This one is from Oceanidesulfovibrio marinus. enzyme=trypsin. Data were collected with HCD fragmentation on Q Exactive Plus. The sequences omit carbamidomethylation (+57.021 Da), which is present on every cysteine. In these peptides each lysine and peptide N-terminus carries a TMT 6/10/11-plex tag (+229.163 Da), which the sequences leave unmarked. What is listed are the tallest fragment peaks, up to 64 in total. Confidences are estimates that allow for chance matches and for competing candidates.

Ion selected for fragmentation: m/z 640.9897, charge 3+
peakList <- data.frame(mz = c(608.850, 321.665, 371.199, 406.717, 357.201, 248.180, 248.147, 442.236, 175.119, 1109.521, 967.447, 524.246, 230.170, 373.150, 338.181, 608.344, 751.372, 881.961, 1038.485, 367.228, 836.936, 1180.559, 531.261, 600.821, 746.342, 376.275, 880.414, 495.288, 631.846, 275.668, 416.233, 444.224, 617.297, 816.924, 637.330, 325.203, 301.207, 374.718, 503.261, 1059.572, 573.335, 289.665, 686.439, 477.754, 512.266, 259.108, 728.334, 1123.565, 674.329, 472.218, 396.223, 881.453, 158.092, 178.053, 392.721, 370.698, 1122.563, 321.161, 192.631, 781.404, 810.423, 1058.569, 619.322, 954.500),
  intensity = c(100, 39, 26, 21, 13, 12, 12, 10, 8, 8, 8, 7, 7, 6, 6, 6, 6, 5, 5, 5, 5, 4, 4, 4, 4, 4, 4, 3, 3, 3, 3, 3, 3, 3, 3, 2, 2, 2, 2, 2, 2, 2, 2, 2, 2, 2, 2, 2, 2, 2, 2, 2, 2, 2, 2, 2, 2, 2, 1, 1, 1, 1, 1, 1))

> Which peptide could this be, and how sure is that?
HQM[Oxidation]VAAASENLGEYR
Reliability: 99%
Other contenders: -

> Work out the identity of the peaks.
158.092 (y1-NH3); 175.119 (y1); 230.170 (cleaved tag); 248.147 (b2 2+); 321.665 (b3 2+); 338.181 (y2); 367.228 (b1); 371.199 (b4 2+); 406.717 (b5 2+); 442.236 (b6 2+); 477.754 (b7 2+); 495.288 (b2); 512.266 (b8-H2O 2+); 524.246 (y4); 619.322 (y5-H2O); 637.330 (y5); 751.372 (y6); 880.414 (y7); 954.500 (b7); 967.447 (y8); 1038.485 (y9); 1109.521 (y10); 1180.559 (y11)

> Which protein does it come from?
Methyl-accepting chemotaxis protein (E8L03_18995, A0ABX6NKY2), residues 102 to 116.